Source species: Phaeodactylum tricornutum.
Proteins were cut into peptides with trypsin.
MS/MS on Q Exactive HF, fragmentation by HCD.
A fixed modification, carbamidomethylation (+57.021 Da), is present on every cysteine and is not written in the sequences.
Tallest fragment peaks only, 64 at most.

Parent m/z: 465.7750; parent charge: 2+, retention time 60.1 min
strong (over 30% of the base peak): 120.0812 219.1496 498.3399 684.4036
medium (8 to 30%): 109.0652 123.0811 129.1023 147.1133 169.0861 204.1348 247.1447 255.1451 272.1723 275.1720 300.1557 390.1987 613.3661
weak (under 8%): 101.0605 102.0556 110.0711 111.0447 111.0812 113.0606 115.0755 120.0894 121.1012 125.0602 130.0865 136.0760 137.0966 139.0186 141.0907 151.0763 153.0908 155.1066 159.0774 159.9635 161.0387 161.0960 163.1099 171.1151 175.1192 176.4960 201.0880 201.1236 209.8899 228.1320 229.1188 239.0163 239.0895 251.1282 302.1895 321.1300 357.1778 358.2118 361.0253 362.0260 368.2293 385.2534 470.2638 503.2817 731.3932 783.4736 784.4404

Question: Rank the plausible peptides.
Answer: FVADILPR (0.99)

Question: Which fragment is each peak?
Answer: {"175.1192": "y1", "272.1723": "y2", "385.2534": "y3", "498.3399": "y4", "613.3661": "y5", "684.4036": "y6", "783.4736": "y7", "247.1447": "b2", "255.1451": "y2-NH3", "368.2293": "y3-NH3", "219.1496": "a2", "201.1236": "internal DI-CO", "229.1188": "internal DI", "300.1557": "internal ADI", "120.0812": "imm F"}

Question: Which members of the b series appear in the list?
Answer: b2.

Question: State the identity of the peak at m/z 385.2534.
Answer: The annotation at m/z 385.2534 is y3, which stands for the last 3 residues (LPR), charge 1+.

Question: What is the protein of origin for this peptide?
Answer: HSF-type DNA-binding domain-containing protein (PTTT1_LOCUS1966, A0A8J9WZE7), residues 284 to 291.